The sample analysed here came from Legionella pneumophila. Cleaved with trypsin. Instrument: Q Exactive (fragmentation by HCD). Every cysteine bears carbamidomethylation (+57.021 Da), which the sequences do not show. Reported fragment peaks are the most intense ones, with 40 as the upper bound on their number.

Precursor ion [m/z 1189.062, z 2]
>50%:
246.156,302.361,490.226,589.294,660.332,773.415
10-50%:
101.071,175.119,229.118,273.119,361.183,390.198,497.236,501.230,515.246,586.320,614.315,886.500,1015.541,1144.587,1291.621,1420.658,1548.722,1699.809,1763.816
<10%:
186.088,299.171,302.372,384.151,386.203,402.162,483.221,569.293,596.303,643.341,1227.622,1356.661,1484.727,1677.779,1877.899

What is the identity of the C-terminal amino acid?
Arginine [R].

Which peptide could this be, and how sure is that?
VESGQLSQQEM[+15.9949]EELLAVEDAR - 0.99

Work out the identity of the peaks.
- imm(Q), 101.07
- y1, 175.12
- GQ internal, 186.09
- b2, 229.12
- y2, 246.16
- SGQ internal, 273.12
- GQL internal, 299.17
- y3, 361.18
- SGQL internal, 386.20
- ESGQ internal, 402.16
- b5-H2O, 483.22
- y4, 490.23
- b5, 501.23
- a6, 586.32
- y5, 589.29
- b6-H2O, 596.30
- b6, 614.32
- y6, 660.33
- y7, 773.42
- y8, 886.50
- y9, 1015.54
- y10, 1144.59
- y11-CH4SO, 1227.62
- y11, 1291.62
- y12-CH4SO, 1356.66
- y12, 1420.66
- y13-CH4SO, 1484.73
- y13, 1548.72
- y15-CH4SO, 1699.81
- y15, 1763.82

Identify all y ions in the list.
y1, y2, y3, y4, y5, y6, y7, y8, y9, y10, y11, y12, y13 and y15.